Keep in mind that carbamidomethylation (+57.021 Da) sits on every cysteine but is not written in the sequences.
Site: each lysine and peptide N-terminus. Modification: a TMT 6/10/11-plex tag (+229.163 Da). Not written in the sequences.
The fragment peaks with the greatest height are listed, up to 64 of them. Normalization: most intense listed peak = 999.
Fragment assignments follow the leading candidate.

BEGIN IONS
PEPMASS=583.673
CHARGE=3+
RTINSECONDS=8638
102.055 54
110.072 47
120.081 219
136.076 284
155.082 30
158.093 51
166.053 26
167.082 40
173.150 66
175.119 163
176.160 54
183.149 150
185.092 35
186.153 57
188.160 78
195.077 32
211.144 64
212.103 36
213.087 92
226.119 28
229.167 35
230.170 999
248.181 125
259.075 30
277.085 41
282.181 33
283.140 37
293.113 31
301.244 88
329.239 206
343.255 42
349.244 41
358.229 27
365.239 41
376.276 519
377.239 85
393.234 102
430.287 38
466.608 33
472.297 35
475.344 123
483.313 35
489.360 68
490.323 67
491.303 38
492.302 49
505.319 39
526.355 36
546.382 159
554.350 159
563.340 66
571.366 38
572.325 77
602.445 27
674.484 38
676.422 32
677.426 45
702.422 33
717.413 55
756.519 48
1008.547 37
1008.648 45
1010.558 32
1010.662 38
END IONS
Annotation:
376.28: y(1) +K
475.34: y(2) +V
546.38: y(3) +A
756.52: y(5) +PL
329.24: b(1) +V
483.31: b(3) +PG
554.35: b(4) +A
717.41: b(5) +Y
301.24: a(1)
526.36: a(4)
226.12: PGA internal
282.18: PLA internal
102.06: imm. E
136.08: imm. Y
230.17: tag ion
First choice: VPGAYEM[+15.9949]PLAVK (firm, 99%)
Chemical formula: C75[13C]8H135N15[15N]2O21S
Share of listed intensity explained: 51%
Cleavages seen: 8 of 11

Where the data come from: The digestion used trypsin. MS instrument: Q Exactive HF | fragmentation: HCD.